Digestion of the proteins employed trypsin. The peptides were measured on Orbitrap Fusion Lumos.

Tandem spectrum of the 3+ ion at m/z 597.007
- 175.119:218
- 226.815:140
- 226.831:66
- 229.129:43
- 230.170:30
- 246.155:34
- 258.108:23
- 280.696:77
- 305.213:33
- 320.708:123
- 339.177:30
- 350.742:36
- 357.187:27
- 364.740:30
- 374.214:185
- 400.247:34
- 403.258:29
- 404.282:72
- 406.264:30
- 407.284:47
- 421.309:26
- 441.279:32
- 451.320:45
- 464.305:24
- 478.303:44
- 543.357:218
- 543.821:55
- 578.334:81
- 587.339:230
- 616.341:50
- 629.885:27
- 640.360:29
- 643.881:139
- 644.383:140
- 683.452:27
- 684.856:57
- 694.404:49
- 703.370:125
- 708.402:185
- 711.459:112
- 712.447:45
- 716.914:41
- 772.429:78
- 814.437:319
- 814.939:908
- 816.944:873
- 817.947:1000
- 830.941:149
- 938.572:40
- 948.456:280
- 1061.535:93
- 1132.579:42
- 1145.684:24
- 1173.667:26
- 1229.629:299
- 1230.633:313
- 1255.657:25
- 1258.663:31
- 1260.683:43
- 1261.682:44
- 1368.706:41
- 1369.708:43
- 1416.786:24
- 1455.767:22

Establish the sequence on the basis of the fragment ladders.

The neutral mass of the precursor (m/z 597.007, 3+) is 1787.999 Da.

Reading the y ions from the C-terminus, with water plus a proton (19.018) as the start:
y1 175.119: +156.101 = R
y2 246.155: +71.036 = A
y3 374.214: +128.059 = Q
y5 616.341: +242.127 = possibly E + L/I (order not shown)
y6 703.370: +87.029 = S
y? 948.456: +245.086 = possibly M + N (order not shown)
y? 1061.535: +113.079 = L/I
y? 1132.579: +71.044 = A
y? 1229.629: +97.050 = P
Subtract the last y ion from the whole peptide (MH+): 559.38 = possibly R + V, after taking off the terminal +304.21 (order not shown)

b series (read from the N-terminus; start 1.007, a proton):
b1 404.282: +403.275 = V with the terminal +304.21
b? 1173.667: +769.385 = a stretch of undetermined residues

Across the two ladders, b 404.282 to the complement of y 1229.629: 156.10 = R

Together the steps give (+304.21)-VRPAL[gap 245.086]S[gap 242.127]QAR, with each open stretch written as its mass. Each L may be isoleucine.

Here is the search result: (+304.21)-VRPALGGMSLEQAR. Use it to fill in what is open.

GGM accounts for the 245.086 gap (calc. 245.083).
LE accounts for the 242.127 gap (calc. 242.127).
The peptide's calculated mass is 1788.000 Da.

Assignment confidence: high, 99%
Fragment assignments:
m/z 175.119: y1
m/z 229.129: y2-NH3
m/z 246.155: y2
m/z 280.696: b2++
m/z 305.213: intact tag
m/z 320.708: b3-NH3++
m/z 357.187: y3-NH3
m/z 364.740: b4++
m/z 374.214: y3
m/z 404.282: b1
m/z 441.279: b6-NH3++
m/z 478.303: b7++
m/z 543.357: b2-NH3
m/z 543.821: b8++
m/z 578.334: b9-H2O++
m/z 587.339: b9++
m/z 616.341: y5
m/z 643.881: b10++
m/z 644.383: b10++ iso1
m/z 684.856: y13-NH3++
m/z 703.370: y6
m/z 708.402: b11++
m/z 772.429: b12++
m/z 938.572: b7-NH3
m/z 948.456: y9
m/z 1061.535: y10
m/z 1132.579: y11
m/z 1145.684: a9
m/z 1173.667: b9
m/z 1229.629: y12
m/z 1230.633: y12 iso1
m/z 1368.706: y13-NH3
m/z 1369.708: y13-NH3 iso1